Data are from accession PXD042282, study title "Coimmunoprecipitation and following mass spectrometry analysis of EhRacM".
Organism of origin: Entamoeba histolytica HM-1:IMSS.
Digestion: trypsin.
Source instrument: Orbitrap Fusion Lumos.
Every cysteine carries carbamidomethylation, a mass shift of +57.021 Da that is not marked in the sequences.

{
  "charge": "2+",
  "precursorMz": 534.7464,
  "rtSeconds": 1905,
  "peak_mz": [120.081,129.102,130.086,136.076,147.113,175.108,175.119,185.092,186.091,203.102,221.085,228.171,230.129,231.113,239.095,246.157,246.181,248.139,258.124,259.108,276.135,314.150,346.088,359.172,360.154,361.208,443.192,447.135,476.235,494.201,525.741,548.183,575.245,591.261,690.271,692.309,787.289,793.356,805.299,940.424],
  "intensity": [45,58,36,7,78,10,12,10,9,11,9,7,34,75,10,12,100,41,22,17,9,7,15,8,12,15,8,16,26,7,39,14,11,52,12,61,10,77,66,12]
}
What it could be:
#1 QFTTDDDVK (very strong, 99%)
Modifications: none; Monoisotopic mass: 1067.4771 Da; Precursor error: +1.1 ppm; Explained intensity: 80%; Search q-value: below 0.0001; Precursor neutral mass: 1067.478 Da; Residues the ladder does not order: none
Peak assignments: y1 +K 147.113, y2 +V 246.181, y3 +D 361.208, y4 +D 476.235, y5 +D 591.261, y6 +T 692.309, y7 +T 793.356, y8 +F 940.424, b2 +QF 276.135, y1-H2O 129.102, y1-NH3 130.086, y2-H2O 228.171, b2-H2O 258.124, b2-NH3 259.108, b3-H2O 359.172, b3-NH3 360.154, b5-H2O 575.245, b6-H2O 690.271, b7-H2O 805.299, a2 248.139, p-H2O^2 525.741, int. TT-CO 175.108, int. TT-H2O 185.092, int. TT 203.102, int. DDD 346.088, int. TDDD 447.135, F immonium 120.081